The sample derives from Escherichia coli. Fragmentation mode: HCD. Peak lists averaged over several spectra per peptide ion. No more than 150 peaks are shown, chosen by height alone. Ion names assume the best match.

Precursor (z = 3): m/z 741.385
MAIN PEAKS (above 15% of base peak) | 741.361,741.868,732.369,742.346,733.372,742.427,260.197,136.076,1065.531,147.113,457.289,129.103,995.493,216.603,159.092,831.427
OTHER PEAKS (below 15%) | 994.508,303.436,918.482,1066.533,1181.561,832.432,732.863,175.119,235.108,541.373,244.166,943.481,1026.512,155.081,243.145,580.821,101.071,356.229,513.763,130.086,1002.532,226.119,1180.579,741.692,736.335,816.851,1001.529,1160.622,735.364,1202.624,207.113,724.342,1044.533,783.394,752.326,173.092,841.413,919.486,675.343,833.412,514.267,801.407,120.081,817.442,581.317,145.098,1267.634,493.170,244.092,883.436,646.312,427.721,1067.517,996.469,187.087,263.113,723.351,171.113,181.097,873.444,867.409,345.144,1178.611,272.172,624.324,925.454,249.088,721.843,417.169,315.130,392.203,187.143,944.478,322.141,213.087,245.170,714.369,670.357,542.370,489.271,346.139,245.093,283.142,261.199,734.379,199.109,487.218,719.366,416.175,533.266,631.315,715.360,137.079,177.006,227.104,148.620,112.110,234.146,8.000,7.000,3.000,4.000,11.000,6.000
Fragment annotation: [(129.103, "y1-H2O"), (130.086, "y1-NH3"), (147.113, "y1"), (187.143, "y3(2+)"), (226.119, "b2-NH3"), (243.145, "b2"), (260.197, "y2"), (261.199, "y2 13C"), (345.144, "internal DAAS"), (356.229, "b3"), (392.203, "b8-H2O(2+)"), (427.721, "b9-H2O(2+)"), (513.763, "b11-H2O(2+)"), (514.267, "b11-H2O(2+) 13C"), (533.266, "y9(2+)"), (541.373, "y5"), (542.370, "y5 13C"), (714.369, "b7"), (783.394, "b8-H2O"), (801.407, "b8"), (817.442, "y7"), (883.436, "y17(2+)"), (918.482, "y8"), (919.486, "y8 13C"), (925.454, "b18(2+)"), (943.481, "b10"), (944.478, "b10 13C"), (1001.529, "y9-CH4SO"), (1002.532, "y9-CH4SO 13C"), (1026.512, "b11-H2O"), (1044.533, "b11"), (1065.531, "y9"), (1066.533, "y9 13C"), (1160.622, "y10-H2O"), (1178.611, "y10")]
Proposed sequence: NKITDAASAATLM(ox)TEM(ox)PAIIK 0.99
Modified residues: oxidation on M13 and oxidation on M16
Formula: C94H164N24O33S2
Explained intensity: 27%
Cleavages seen: 14 of 20
Residues the ladder does not order: N1-K2, D5-A7, E15-M16, P17-A18